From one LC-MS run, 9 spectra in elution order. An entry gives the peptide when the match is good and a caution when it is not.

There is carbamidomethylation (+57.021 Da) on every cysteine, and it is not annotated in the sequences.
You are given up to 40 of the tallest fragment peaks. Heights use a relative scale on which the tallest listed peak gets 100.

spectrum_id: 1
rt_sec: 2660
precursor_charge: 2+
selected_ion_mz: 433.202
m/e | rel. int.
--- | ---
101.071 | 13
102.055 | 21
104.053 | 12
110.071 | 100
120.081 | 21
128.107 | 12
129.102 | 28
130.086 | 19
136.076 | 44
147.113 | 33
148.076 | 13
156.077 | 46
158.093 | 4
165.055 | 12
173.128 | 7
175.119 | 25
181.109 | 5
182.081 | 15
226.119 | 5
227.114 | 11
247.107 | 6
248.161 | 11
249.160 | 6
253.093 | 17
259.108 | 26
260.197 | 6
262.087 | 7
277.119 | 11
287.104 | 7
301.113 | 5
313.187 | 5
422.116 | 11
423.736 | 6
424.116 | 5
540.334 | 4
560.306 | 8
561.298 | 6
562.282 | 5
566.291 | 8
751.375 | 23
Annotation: no ion series assigned
Leading candidate: unassigned

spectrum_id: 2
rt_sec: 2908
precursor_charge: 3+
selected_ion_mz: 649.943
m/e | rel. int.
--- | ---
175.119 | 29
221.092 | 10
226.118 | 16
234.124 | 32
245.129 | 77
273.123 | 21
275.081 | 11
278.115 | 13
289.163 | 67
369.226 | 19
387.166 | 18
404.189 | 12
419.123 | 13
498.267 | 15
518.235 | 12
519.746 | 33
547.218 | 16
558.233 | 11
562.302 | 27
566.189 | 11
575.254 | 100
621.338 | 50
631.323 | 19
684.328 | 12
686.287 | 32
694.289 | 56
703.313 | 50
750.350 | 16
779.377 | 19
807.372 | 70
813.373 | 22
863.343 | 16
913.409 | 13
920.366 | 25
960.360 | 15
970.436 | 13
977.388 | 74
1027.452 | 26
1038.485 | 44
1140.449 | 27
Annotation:
- y1, 175.119
- y2, 289.163
- y3, 404.189
- y4, 518.235
- y5, 575.254
- y6, 703.313
- y7, 863.343
- y8, 920.366
- y9, 977.388
- y10, 1140.449
- b4, 547.218
- b5, 694.289
- b6, 807.372
- b7, 970.436
- b8, 1027.452
- y3-NH3, 387.166
- y5-NH3, 558.233
- y6-NH3, 686.287
- y9-NH3, 960.360
- a6, 779.377
- int(YG), 221.092
- int(GGC), 275.081
- int(YGG), 278.115
- int(CEE), 419.123
- int(CEEF), 566.189
Leading candidate: KCEEFIYGGCQGNDNR at M+1
Confidence: 0.99
Modifications: only the fixed ones
Explained intensity: 64%
Bonds covered: 12 of 15

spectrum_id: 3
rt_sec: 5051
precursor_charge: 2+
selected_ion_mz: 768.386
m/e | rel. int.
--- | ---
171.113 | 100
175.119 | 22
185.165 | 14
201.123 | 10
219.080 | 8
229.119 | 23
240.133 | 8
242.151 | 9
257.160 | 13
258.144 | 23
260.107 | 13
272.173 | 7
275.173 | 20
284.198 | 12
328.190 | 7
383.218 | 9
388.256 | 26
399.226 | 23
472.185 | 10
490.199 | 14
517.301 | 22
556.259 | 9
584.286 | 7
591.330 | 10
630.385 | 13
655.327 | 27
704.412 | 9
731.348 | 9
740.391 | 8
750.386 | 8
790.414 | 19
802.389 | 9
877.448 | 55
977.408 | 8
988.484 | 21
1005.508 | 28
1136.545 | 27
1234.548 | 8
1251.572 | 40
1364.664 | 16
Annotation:
- y2, 275.173
- y3, 388.256
- y4, 517.301
- y5, 630.385
- y6, 790.414
- y7, 877.448
- y8, 1005.508
- y9, 1136.545
- y10, 1251.572
- y11, 1364.664
- b2, 171.113
- b3, 284.198
- b4, 399.226
- y2-H2O, 257.160
- y2-NH3, 258.144
- y8-NH3, 988.484
- y10-NH3, 1234.548
- int(LD-CO), 201.123
- int(LD), 229.119
- int(IQ), 242.151
- int(MQ), 260.107
- int(VLD), 328.190
- int(SCLE), 490.199
Leading candidate: AVLDMQSCLEIQK at M+1
Confidence: 0.99
Modifications: only the fixed ones
Explained intensity: 75%
Bonds covered: 10 of 12

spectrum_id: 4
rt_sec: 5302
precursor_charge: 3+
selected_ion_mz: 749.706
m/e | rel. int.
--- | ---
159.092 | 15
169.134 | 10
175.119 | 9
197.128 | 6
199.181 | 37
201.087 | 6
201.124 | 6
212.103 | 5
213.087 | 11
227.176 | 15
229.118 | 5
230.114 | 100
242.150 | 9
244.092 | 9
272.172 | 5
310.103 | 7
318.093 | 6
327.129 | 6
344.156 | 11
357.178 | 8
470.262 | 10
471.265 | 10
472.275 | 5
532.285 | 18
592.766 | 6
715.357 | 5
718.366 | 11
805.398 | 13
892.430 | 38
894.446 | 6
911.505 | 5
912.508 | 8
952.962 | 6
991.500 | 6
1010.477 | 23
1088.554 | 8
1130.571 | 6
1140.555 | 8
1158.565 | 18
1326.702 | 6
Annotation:
- y1, 175.119
- y5, 532.285
- y6, 718.366
- y7, 805.398
- y8, 892.430
- y9, 991.500
- y10, 1088.554
- y17²⁺, 952.962
- y18²⁺, 1010.477
- b2, 227.176
- b10, 1158.565
- b10-H2O, 1140.555
- a2, 199.181
- a10, 1130.571
- int(PV-CO), 169.134
- int(PV), 197.128
- int(LD-CO), 201.124
- int(LD), 229.118
- imm(W), 159.092
Leading candidate: LLDELDRESSPVSSWSNVGR at M+1
Confidence: 0.90
Modifications: none
Explained intensity: 51%
Bonds covered: 9 of 19

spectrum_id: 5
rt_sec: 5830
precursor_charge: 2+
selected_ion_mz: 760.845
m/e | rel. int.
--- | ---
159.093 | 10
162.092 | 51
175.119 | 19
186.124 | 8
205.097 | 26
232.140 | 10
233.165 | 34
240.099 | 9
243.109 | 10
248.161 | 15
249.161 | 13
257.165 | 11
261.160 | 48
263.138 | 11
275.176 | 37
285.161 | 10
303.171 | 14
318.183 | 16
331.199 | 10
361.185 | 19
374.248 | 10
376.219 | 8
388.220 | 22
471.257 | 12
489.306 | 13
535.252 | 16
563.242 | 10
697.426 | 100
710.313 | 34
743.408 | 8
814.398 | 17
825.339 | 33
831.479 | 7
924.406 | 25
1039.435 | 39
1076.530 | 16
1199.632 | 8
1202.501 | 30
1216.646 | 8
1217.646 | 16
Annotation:
- y1, 175.119
- y2, 232.140
- y3, 361.185
- y5, 563.242
- y6, 710.313
- y7, 825.339
- y8, 924.406
- y9, 1039.435
- y10, 1202.501
- b2, 205.097
- b3, 318.183
Leading candidate: FGLYDVDFSDEGR at M+1
Confidence: 0.99
Modifications: none
Explained intensity: 32%
Bonds covered: 10 of 12

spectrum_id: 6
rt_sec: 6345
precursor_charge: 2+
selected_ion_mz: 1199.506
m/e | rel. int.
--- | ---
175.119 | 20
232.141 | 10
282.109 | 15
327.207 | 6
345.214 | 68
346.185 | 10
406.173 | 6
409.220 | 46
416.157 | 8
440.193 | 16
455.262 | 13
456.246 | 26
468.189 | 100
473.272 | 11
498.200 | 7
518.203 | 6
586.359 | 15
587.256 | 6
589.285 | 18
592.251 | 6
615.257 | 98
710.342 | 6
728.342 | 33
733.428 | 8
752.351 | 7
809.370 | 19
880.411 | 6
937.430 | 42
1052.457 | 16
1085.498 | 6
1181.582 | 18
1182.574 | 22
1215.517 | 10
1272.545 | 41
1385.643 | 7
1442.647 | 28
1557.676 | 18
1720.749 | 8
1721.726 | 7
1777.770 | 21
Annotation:
- y1, 175.119
- y2, 232.141
- y3, 346.185
- y5, 589.285
- y6, 752.351
- y7, 809.370
- y8, 880.411
- y9, 937.430
- y10, 1052.457
- y11, 1215.517
- y12, 1272.545
- y14, 1442.647
- y15, 1557.676
- y16, 1720.749
- y17, 1777.770
- b4, 416.157
Leading candidate: GGWDGFGYDGLGYDGAGYGWNGR at M+1
Confidence: 0.99
Modifications: none
Explained intensity: 34%
Bonds covered: 16 of 22

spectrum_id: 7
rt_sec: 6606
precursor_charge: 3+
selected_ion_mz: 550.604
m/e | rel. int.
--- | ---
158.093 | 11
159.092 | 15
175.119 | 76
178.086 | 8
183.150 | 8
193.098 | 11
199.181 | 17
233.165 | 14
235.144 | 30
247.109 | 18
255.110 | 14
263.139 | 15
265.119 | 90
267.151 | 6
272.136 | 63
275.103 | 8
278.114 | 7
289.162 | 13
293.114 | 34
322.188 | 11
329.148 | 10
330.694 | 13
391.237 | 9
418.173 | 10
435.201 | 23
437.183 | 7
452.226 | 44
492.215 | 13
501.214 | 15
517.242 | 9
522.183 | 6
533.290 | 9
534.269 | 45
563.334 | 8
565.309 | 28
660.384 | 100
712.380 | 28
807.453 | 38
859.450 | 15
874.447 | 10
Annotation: no ion series assigned
Leading candidate: unknown

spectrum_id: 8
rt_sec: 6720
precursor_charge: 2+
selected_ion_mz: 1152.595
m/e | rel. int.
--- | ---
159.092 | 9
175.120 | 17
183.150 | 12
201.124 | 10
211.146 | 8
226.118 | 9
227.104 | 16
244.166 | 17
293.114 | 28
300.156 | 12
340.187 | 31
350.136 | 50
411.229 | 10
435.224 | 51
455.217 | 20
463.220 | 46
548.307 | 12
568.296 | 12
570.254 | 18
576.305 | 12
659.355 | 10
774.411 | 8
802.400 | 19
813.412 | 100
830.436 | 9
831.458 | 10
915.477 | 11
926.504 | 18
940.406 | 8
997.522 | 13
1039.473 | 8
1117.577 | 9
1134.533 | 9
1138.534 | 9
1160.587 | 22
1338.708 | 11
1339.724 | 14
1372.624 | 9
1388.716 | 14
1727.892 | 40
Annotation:
- y2, 244.166
- y8, 813.412
- y9, 926.504
- y11, 1160.587
- y13, 1388.716
- y16, 1727.892
- b2, 293.114
- b3, 350.136
- b4, 463.220
- b5, 576.305
- b7, 802.400
- b8, 915.477
- a4, 435.224
- a5, 548.307
- int(IP-CO), 183.150
- int(IP), 211.146
- int(GAP), 226.118
- int(PE), 227.104
- int(EGI), 300.156
- int(IPE), 340.187
- int(PELD), 455.217
- int(PELDI), 568.296
- int(PSQEGA), 570.254
Leading candidate: YEGIIPELDIYAIPSQEGAPK at M+1
Confidence: 0.99
Modifications: none
Explained intensity: 77%
Bonds covered: 10 of 20

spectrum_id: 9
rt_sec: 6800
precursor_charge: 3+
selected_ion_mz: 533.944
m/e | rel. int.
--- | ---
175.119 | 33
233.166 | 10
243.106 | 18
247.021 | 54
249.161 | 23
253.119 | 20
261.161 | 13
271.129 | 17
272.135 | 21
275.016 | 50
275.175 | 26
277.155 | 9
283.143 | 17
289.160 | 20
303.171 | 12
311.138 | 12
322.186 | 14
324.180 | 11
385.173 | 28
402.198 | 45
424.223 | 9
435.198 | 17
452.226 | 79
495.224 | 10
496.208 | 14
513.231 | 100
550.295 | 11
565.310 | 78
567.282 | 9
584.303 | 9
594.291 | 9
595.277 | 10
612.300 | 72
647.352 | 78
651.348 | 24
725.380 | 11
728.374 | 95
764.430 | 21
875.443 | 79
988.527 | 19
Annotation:
- y1, 175.119
- y2, 289.160
- y3, 452.226
- y4, 565.310
- y5, 728.374
- y6, 875.443
- y7, 988.527
- b2, 271.129
- b3, 385.173
- b4, 513.231
- b5, 612.300
- b6, 725.380
- y2-NH3, 272.135
- y3-NH3, 435.198
- b2-H2O, 253.119
- b4-H2O, 495.224
- b4-NH3, 496.208
- b5-H2O, 594.291
- b5-NH3, 595.277
- a5, 584.303
- int(LF-CO), 233.166
- int(YI-CO), 249.161
- int(LF), 261.161
- int(YI), 277.155
- int(FY-CO), 283.143
- int(FY), 311.138
- int(LFY), 424.223
Leading candidate: (ac)-LDNQVLFYIYNR
Confidence: 0.65

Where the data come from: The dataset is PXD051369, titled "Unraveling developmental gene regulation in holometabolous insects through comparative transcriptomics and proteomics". The biological material was derived from Bombyx mori. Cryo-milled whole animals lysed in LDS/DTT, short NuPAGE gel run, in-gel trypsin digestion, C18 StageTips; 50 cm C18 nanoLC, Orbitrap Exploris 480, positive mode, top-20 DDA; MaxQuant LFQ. Recorded for this sample: material: whole animal; time: egg, freshly laid (white); stage: egg. Proteins were proteolysed with trypsin. Spectra were acquired by HCD fragmentation; the instrument was Orbitrap Exploris 480.